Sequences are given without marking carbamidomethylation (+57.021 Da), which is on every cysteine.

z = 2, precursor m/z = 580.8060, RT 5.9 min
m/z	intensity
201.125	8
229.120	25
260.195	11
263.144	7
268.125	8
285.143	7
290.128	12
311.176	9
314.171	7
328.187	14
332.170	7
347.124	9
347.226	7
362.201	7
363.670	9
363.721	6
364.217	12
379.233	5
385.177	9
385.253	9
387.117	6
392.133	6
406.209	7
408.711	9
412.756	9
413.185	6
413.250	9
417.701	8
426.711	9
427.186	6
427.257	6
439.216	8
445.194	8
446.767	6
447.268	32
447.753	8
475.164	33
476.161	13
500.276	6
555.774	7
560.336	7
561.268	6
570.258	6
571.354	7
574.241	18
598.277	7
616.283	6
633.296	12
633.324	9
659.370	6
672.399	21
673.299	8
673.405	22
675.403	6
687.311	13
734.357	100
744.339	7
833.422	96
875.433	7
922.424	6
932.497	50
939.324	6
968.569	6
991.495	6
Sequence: DIVVTDEEIK
How sure: 90%
Modifications: none
Formula: C50H85N11O20
Theoretical neutral mass: 1159.5972 Da
Mass error: +0.2 ppm
Matched intensity: 44%
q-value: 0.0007
From protein: PpiC-type peptidyl-prolyl cis-trans isomerase (Cthe_0555, A3DCW2)
Location: 205-214
Protein's organism: Acetivibrio thermocellus
Measured neutral mass: 1159.597 Da
Labelled peaks:
* 260.20 = y2
* 734.36 = y6
* 833.42 = y7
* 932.50 = y8
* 229.12 = b2
* 328.19 = b3
* 427.26 = b4
* 500.28 = y4-H2O
* 616.28 = y5-NH3
* 201.13 = a2
* 445.19 = internal VTDE
* 475.16 = internal TDEE

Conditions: The sample comes from Acetivibrio thermocellus DSM 2360. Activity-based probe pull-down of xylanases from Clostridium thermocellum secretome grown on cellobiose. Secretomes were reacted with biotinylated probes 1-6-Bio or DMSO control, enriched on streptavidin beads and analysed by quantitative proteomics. Experimental condition: strain: DSM 2360; material: secretome; medium: MTC medium with cellobiose. The protein sample was treated with trypsin for digestion. The data come from timsTOF HT.